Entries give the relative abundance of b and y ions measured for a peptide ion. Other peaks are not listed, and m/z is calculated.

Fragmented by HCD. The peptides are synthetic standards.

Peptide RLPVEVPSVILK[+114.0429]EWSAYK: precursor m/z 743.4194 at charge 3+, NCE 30
1534.826 : 5% "y12+"
1437.774 : 5% "y11+"
1350.742 : 3% "y10+"
1251.673 : 25% "y9+"
1203.746 : 15% "b11+"
1138.589 : 44% "y8+"
1090.662 : 37% "b10+"
1041.573 : 4% "b17++"
1025.505 : 59% "y7+"
977.578 : 76% "b9+"
960.041 : 3% "b16++"
924.523 : 2% "b15++"
878.509 : 34% "b8+"
817.451 : 2% "y13++"
783.367 : 49% "y6+"
767.917 : 29% "y12++"
723.446 : 4% "b12++"
694.425 : 100% "b6+"
675.874 : 3% "y10++"
654.325 : 28% "y5+"
626.340 : 19% "y9++"
602.377 : 2% "b11++"
595.356 : 56% "b5+"
569.798 : 32% "y8++"
545.835 : 6% "b10++"
513.256 : 16% "y7++"
489.293 : 5% "b9++"
468.245 : 25% "y4+"
466.314 : 10% "b4+"
439.758 : 4% "b8++"
396.242 : 5% "b7++"
381.213 : 13% "y3+"
367.245 : 1% "b3+"
347.716 : 9% "b6++"
310.176 : 16% "y2+"
298.182 : 5% "b5++"
270.192 : 2% "b2+"
147.113 : 17% "y1+"

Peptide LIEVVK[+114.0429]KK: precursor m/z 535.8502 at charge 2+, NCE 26
957.609 : 3% "y7+"
844.525 : 100% "y6+"
796.493 : 4% "b6+"
715.482 : 24% "y5+"
616.414 : 21% "y4+"
517.346 : 14% "y3+"
479.308 : 26% "y7++"
455.286 : 6% "b4+"
422.766 : 36% "y6++"
358.245 : 3% "y5++"
356.218 : 19% "b3+"
275.208 : 3% "y2+"
227.175 : 31% "b2+"
147.113 : 7% "y1+"

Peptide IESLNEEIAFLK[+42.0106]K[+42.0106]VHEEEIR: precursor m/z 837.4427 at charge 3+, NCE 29
1695.943 : 3% "y13+"
1582.859 : 19% "y12+"
1511.822 : 19% "y11+"
1364.753 : 27% "y10+"
1251.669 : 33% "y9+"
1199.118 : 17% "y19++"
1134.597 : 78% "y18++"
1091.081 : 20% "y17++"
1081.564 : 41% "y8+"
1034.539 : 75% "y16++"
999.499 : 2% "b9+"
983.020 : 3% "b16++"
977.518 : 47% "y15++"
912.996 : 50% "y14++"
911.458 : 43% "y7+"
848.475 : 62% "y13++"
815.378 : 5% "b7+"
812.390 : 66% "y6+"
791.933 : 100% "y12++"
756.414 : 62% "y11++"
686.336 : 9% "b6+"
682.880 : 28% "y10++"
675.331 : 25% "y5+"
626.338 : 24% "y9++"
546.288 : 14% "y4+"
541.285 : 6% "y8++"
417.246 : 11% "y3+"
406.698 : 3% "y6++"
330.166 : 53% "b3+"
288.203 : 29% "y2+"
243.134 : 90% "b2+"
175.119 : 16% "y1+"

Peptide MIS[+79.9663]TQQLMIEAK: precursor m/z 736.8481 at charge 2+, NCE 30
1228.564 : 89% "y10+"
1061.566 : 33% "y9+"
960.518 : 51% "y8+"
832.460 : 100% "y7+"
704.401 : 69% "y6+"
671.328 : 25% "y11++"
591.317 : 75% "y5+"
480.763 : 10% "y8++"
460.277 : 74% "y4+"
412.130 : 33% "b3+"
347.193 : 89% "y3+"
245.132 : 69% "b2+"
218.150 : 98% "y2+"
147.113 : 54% "y1+"

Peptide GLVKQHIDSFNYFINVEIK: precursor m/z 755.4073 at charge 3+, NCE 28
1488.737 : 12% "y12+"
1373.710 : 12% "y11+"
1286.678 : 8% "y10+"
1239.648 : 12% "b11+"
1139.609 : 32% "y9+"
1125.605 : 8% "b10+"
1047.555 : 12% "y17++"
1025.567 : 48% "y8+"
1003.013 : 12% "b17++"
998.020 : 16% "y16++"
938.491 : 20% "b16++"
891.505 : 8% "b8+"
888.957 : 16% "b15++"
869.944 : 8% "y14++"
862.503 : 100% "y7+"
831.936 : 12% "b14++"
776.478 : 12% "b7+"
775.394 : 28% "b13++"
715.435 : 72% "y6+"
701.859 : 48% "b12++"
663.394 : 44% "b6+"
620.328 : 72% "b11++"
602.351 : 40% "y5+"
563.306 : 16% "b10++"
489.772 : 28% "b9++"
488.308 : 12% "y4+"
446.256 : 52% "b8++"
389.239 : 20% "y3+"
388.742 : 16% "b7++"
332.200 : 20% "b6++"
270.181 : 12% "b3+"
260.197 : 28% "y2+"
171.113 : 20% "b2+"
147.113 : 20% "y1+"

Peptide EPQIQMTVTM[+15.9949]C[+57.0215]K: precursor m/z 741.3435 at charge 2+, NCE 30
1255.584 : 11% "y10+"
1127.526 : 39% "y9+"
1014.442 : 76% "y8+"
886.383 : 100% "y7+"
755.343 : 74% "y6+"
676.822 : 18% "y11++"
654.295 : 34% "y5+"
555.227 : 71% "y4+"
468.245 : 5% "b4+"
454.179 : 29% "y3+"
355.161 : 5% "b3+"
307.143 : 37% "y2+"
147.113 : 5% "y1+"

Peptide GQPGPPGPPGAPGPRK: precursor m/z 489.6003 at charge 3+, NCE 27
1030.579 : 5% "y11+"
933.526 : 2% "y10+"
876.505 : 2% "y9+"
779.452 : 5% "y8+"
682.399 : 2% "y7+"
641.357 : 100% "y14++"
592.830 : 17% "y13++"
564.320 : 50% "y12++"
554.341 : 12% "y5+"
515.793 : 10% "y11++"
467.267 : 2% "y10++"
438.756 : 3% "y9++"
340.162 : 1% "b4+"
277.674 : 11% "y5++"
186.087 : 20% "b2+"
147.113 : 1% "y1+"

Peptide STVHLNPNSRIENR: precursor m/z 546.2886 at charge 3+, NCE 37
985.517 : 2% "y8+"
724.889 : 14% "y12++"
675.355 : 57% "y11++"
652.341 : 3% "b6+"
606.826 : 100% "y10++"
550.284 : 60% "y9++"
538.298 : 3% "b5+"
531.289 : 8% "y4+"
493.262 : 28% "y8++"
475.738 : 1% "b9++"
425.214 : 9% "b4+"
418.204 : 4% "y3+"
387.714 : 2% "y6++"
289.162 : 25% "y2+"
189.087 : 15% "b2+"
175.119 : 12% "y1+"

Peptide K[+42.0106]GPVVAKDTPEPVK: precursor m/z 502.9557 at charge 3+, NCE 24
1164.626 : 1% "b11+"
1083.604 : 2% "y10+"
984.536 : 4% "y9+"
938.531 : 5% "b9+"
913.499 : 4% "y8+"
785.404 : 24% "y7+"
722.456 : 1% "b7+"
680.877 : 7% "b13++"
670.377 : 10% "y6+"
668.877 : 56% "y13++"
640.366 : 100% "y12++"
631.343 : 9% "b12++"
594.361 : 15% "b6+"
591.840 : 4% "y11++"
582.817 : 18% "b11++"
569.329 : 28% "y5+"
542.306 : 14% "y10++"
523.324 : 14% "b5+"
518.295 : 2% "b10++"
492.772 : 14% "y9++"
469.769 : 15% "b9++"
457.253 : 10% "y8++"
424.255 : 11% "b4+"
419.245 : 15% "b8++"
361.732 : 2% "b7++"
343.234 : 17% "y3+"
335.692 : 1% "y6++"
325.187 : 1% "b3+"
285.168 : 5% "y5++"
246.181 : 1% "y2+"
228.134 : 30% "b2+"
147.113 : 13% "y1+"

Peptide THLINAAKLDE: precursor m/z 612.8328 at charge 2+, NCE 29
986.552 : 36% "y9+"
873.468 : 31% "y8+"
760.384 : 18% "y7+"
721.399 : 24% "b7+"
646.341 : 9% "y6+"
562.309 : 26% "y10++"
539.306 : 23% "b10++"
504.266 : 12% "y4+"
481.793 : 11% "b9++"
465.282 : 10% "b4+"
352.198 : 53% "b3+"
263.087 : 7% "y2+"
239.114 : 100% "b2+"
148.060 : 4% "y1+"

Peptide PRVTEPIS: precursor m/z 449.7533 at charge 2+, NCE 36
793.457 : 3% "b7+"
680.373 : 26% "b6+"
583.320 : 100% "b5+"
454.277 : 12% "b4+"
353.230 : 4% "b3+"
340.690 : 30% "b6++"
292.164 : 6% "b5++"
254.161 : 12% "b2+"
227.642 : 2% "b4++"
106.050 : 10% "y1+"

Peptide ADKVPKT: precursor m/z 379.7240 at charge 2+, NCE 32
687.404 : 12% "y6+"
572.377 : 10% "y5+"
511.287 : 9% "b5+"
444.282 : 26% "y4+"
414.235 : 65% "b4+"
345.213 : 100% "y3+"
344.205 : 17% "y6++"
315.166 : 16% "b3+"
286.692 : 15% "y5++"
248.160 : 27% "y2+"
187.071 : 20% "b2+"
120.066 : 72% "y1+"